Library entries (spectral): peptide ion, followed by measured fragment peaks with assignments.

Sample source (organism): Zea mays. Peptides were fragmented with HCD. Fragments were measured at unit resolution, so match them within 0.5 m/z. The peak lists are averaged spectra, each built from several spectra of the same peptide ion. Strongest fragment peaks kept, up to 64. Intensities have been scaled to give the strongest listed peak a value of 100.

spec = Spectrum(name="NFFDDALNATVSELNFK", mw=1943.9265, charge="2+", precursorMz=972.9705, msms={175.1: 28, 262.2: (55, "b2"), 294.2: (31, "y2"), 300.2: 17, 391.3: (37, "b3-H2O"), 408.3: (59, "y3"), 444.3: 16, 470.3: 13, 563.3: 17, 675.4: 12, 937.6: (69, "y8"), 938.6: (23, "y8 iso1"), 1008.6: (84, "y9"), 1122.7: (100, "y10"), 1123.7: (42, "y10 iso1"), 1235.7: (58, "y11"), 1236.8: (31, "y11 iso1"), 1306.8: (25, "y12"), 1421.8: (24, "y13"), 1422.9: (12, "y13 iso1"), 1536.9: (29, "y14")})
Estimated probability: 99%

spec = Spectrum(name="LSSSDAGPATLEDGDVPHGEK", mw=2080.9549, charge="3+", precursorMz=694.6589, msms={129.2: (8, "y1-H2O"), 147.1: (10, "y1"), 155.1: 11, 157.1: 8, 169.2: 6, 173.2: (26, "a2"), 175.1: 9, 183.1: (12, "b2-H2O"), 187.2: 9, 201.1: (19, "b2"), 215.1: 7, 226.1: 10, 235.2: 11, 252.1: 11, 270.1: (16, "b3-H2O"), 272.1: 10, 284.3: (6, "y5²⁺"), 290.2: 9, 309.2: 6, 333.2: (26, "y3"), 341.1: 6, 359.1: 7, 412.2: 7, 421.2: 9, 422.3: 7, 470.3: (16, "y4"), 480.3: 8, 532.5: 8, 549.3: (14, "y5-H2O"), 567.4: (100, "y5"), 568.3: (23, "y5 iso1"), 569.3: 7, 600.4: (6, "b7-H2O"), 648.6: 6, 656.4: 10, 662.2: 10, 666.4: (30, "y6"), 667.4: (10, "y6 iso1"), 723.8: (7, "y14-H2O²⁺"), 724.6: 7, 732.8: (23, "y14²⁺"), 733.5: 18, 752.7: 7, 761.6: (21, "y15²⁺"), 781.4: (8, "y7"), 797.1: (10, "y16²⁺"), 838.5: (35, "y8"), 839.5: (15, "y8 iso1"), 869.5: (10, "b10-H2O"), 941.6: (7, "y19²⁺"), 953.5: (49, "y9"), 954.5: (17, "y9 iso1"), 955.6: 7, 1064.5: (15, "y10-H2O"), 1065.5: 7, 1082.5: (49, "y10"), 1083.5: (23, "y10 iso1"), 1195.6: (26, "y11"), 1196.7: (12, "y11 iso1"), 1296.7: (20, "y12"), 1297.6: (10, "y12 iso1"), 1367.7: (6, "y13"), 1464.8: (10, "y14"), 1521.8: (7, "y15")})
Estimated probability: 99%

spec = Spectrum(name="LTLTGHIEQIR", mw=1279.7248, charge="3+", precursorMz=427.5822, msms={110.2: 20, 120.1: 19, 129.1: 44, 130.1: 34, 136.1: 100, 137.0: 22, 142.1: 24, 143.2: 21, 147.1: 44, 157.1: (20, "y1-H2O"), 158.1: 16, 167.0: 12, 169.0: 12, 171.0: 12, 173.1: 23, 175.1: (61, "y1"), 185.1: 23, 187.1: (81, "a2"), 188.1: 14, 193.1: 57, 194.1: 20, 195.0: 25, 197.1: (19, "b2-H2O"), 199.1: 12, 200.1: 15, 201.1: 25, 203.0: 24, 215.1: (24, "b2"), 227.1: 12, 229.1: 19, 237.1: 45, 238.0: 28, 246.1: 15, 247.1: 15, 251.1: 13, 272.1: 14, 288.1: (21, "y2"), 296.1: 20, 312.1: (20, "b6²⁺"), 335.1: 21, 343.1: 17, 371.2: 18, 381.1: 12, 392.3: 19, 398.2: (50, "y6²⁺ or y3-H2O"), 416.2: (12, "y3"), 477.3: (36, "y8²⁺"), 502.3: 19, 503.3: 26, 533.8: (17, "y9²⁺"), 535.2: 30, 545.2: (40, "y4"), 546.2: (16, "y4 iso1"), 584.4: (14, "y10²⁺"), 588.3: 19, 613.2: 12, 614.2: 12, 632.3: 28, 633.4: 12, 658.4: (61, "y5"), 659.3: (20, "y5 iso1"), 852.4: (30, "y7"), 953.5: (24, "y8"), 954.4: (14, "y8 iso1")})
Estimated probability: 99%

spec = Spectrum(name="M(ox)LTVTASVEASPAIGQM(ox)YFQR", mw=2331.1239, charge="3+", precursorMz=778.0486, msms={129.3: 48, 136.1: (39, "immonium Y"), 141.2: 32, 169.1: 65, 175.1: (34, "y1"), 185.2: 32, 186.1: 87, 187.2: 29, 201.2: 26, 216.1: 55, 233.3: (39, "a2"), 261.2: (55, "b2"), 299.2: 64, 331.2: 30, 351.4: 33, 376.2: 29, 401.3: 39, 436.3: 25, 443.3: (35, "b4-H2O"), 461.3: (25, "b4"), 474.5: 28, 478.3: 28, 523.3: 40, 530.2: (30, "y8²⁺"), 580.4: 35, 582.2: 26, 597.4: 29, 598.4: 26, 611.5: 25, 613.7: 88, 614.4: 33, 622.4: 39, 660.7: 25, 693.4: 30, 702.4: (41, "b7-H2O"), 710.6: 28, 760.5: (34, "y5"), 785.5: 33, 796.5: 33, 801.6: (27, "b8-H2O"), 824.4: 27, 872.5: 86, 873.5: 41, 881.5: 81, 882.5: 35, 888.5: (28, "y6"), 921.6: 48, 945.5: (100, "y7"), 946.5: (36, "y7 iso1"), 985.6: 37, 1058.6: (41, "y8"), 1066.7: 31, 1067.6: 36, 1095.7: 52, 1099.5: 29, 1135.7: 58, 1136.8: 28, 1159.7: 97, 1162.7: 75, 1163.7: 41, 1226.7: (73, "y10"), 1227.7: (39, "y10 iso1"), 1248.8: 30, 1249.7: 30})
Estimated probability: 99%